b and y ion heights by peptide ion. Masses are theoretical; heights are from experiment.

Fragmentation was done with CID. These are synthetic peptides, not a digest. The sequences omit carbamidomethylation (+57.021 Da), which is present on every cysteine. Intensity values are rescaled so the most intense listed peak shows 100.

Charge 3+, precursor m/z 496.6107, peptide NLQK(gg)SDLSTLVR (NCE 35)
mz 175.1190 intens 7 y1
mz 228.1343 intens 24 b2
mz 244.6632 intens 3 y4^2
mz 274.1874 intens 16 y2
mz 288.1792 intens 6 y5^2
mz 299.6690 intens 2 b4^2
mz 343.1850 intens 2 b5^2
mz 344.7213 intens 8 y6^2
mz 356.1928 intens 13 b3
mz 387.2714 intens 23 y3
mz 400.6985 intens 13 b6^2
mz 402.2347 intens 5 y7^2
mz 445.7507 intens 8 y8^2
mz 457.2405 intens 57 b7^2
mz 488.3191 intens 47 y4
mz 551.2804 intens 8 b9^2
mz 566.8196 intens 23 y9^2
mz 575.3511 intens 64 y5
mz 598.3307 intens 9 b4
mz 607.8224 intens 7 b10^2
mz 630.8489 intens 100 y10^2
mz 657.3566 intens 2 b11^2
mz 685.3628 intens 3 b5
mz 687.3910 intens 10 y11^2
mz 688.4352 intens 14 y6
mz 800.3897 intens 8 b6
mz 803.4622 intens 10 y7
mz 890.4942 intens 2 y8
mz 913.4738 intens 5 b7

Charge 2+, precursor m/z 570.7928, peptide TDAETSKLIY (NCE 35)
mz 182.0812 intens 31 y1
mz 217.0819 intens 6 b2
mz 288.1190 intens 4 b3
mz 295.1652 intens 13 y2
mz 408.2493 intens 2 y3
mz 417.1616 intens 7 b4
mz 423.7138 intens 10 b8^2
mz 462.7555 intens 5 y8^2
mz 480.2558 intens 46 b9^2
mz 518.2093 intens 5 b5
mz 520.2689 intens 2 y9^2
mz 536.3442 intens 3 y4
mz 605.2413 intens 3 b6
mz 623.3763 intens 8 y5
mz 724.4240 intens 13 y6
mz 733.3363 intens 6 b7
mz 846.4203 intens 36 b8
mz 853.4666 intens 5 y7
mz 924.5037 intens 10 y8
mz 959.5044 intens 100 b9

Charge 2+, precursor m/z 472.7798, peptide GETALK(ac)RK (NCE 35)
mz 147.1128 intens 3 y1
mz 187.0713 intens 7 b2
mz 288.1190 intens 8 b3
mz 293.7054 intens 5 y4^2
mz 303.2139 intens 9 y2
mz 329.2239 intens 9 y5^2
mz 359.1561 intens 5 b4
mz 379.7478 intens 100 y6^2
mz 399.7271 intens 4 b7^2
mz 444.2691 intens 65 y7^2
mz 586.4035 intens 28 y4
mz 642.3457 intens 3 b6
mz 657.4406 intens 19 y5
mz 758.4883 intens 19 y6
mz 798.4468 intens 12 b7